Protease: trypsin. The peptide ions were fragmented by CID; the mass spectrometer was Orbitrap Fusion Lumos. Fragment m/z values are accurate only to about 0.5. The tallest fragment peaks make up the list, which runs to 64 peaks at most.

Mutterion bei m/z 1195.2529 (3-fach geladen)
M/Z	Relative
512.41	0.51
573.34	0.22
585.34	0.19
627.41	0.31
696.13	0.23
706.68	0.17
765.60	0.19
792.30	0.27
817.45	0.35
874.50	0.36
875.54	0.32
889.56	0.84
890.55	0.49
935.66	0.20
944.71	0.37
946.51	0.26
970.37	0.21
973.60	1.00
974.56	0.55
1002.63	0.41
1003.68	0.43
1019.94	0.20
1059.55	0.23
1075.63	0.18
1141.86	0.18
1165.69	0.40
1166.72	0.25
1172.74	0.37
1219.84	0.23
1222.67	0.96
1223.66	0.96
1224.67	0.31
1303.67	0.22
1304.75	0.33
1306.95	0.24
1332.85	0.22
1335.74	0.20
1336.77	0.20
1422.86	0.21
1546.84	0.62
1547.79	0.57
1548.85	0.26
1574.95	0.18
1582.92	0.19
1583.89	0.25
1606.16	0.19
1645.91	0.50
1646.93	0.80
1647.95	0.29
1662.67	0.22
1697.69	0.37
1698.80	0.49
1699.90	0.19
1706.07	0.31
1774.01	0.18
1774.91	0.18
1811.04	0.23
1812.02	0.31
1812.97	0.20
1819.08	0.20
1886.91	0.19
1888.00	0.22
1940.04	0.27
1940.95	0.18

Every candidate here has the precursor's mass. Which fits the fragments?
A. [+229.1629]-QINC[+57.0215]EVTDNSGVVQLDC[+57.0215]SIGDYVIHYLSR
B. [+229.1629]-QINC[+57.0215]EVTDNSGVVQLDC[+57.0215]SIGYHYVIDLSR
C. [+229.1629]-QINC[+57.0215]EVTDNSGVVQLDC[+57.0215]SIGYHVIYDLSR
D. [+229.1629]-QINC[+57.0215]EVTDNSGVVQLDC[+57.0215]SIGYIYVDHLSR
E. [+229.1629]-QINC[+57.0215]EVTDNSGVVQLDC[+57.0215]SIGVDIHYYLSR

D, that is, [+229.1629]-QINC[+57.0215]EVTDNSGVVQLDC[+57.0215]SIGYIYVDHLSR.

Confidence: 99%
Peak assignments: y4 = 512.41 | y5 = 627.41 | y7 = 889.56 | y8 = 1002.63 | y9 = 1165.69 | y10 = 1222.67 | y11 = 1335.74 | y12 = 1422.86 | y13 = 1582.92 | y15 = 1811.04 | y16^2+ = 970.37 | y17^2+ = 1019.94 | b3 = 585.34 | b5 = 874.50 | b6 = 973.60 | b9 = 1303.67 | b10^2+ = 696.13 | b12 = 1546.84 | b13 = 1645.91 | b14 = 1774.01 | b15 = 1886.91 | b19-H2O^2+ = 1172.74 | y7 13C = 890.55 | b6 13C = 974.56 | y9 13C = 1166.72 | y11 13C = 1336.77 | b12 13C = 1547.79 | b14 13C = 1774.91 | y15 13C = 1812.02 | b15 13C = 1888.00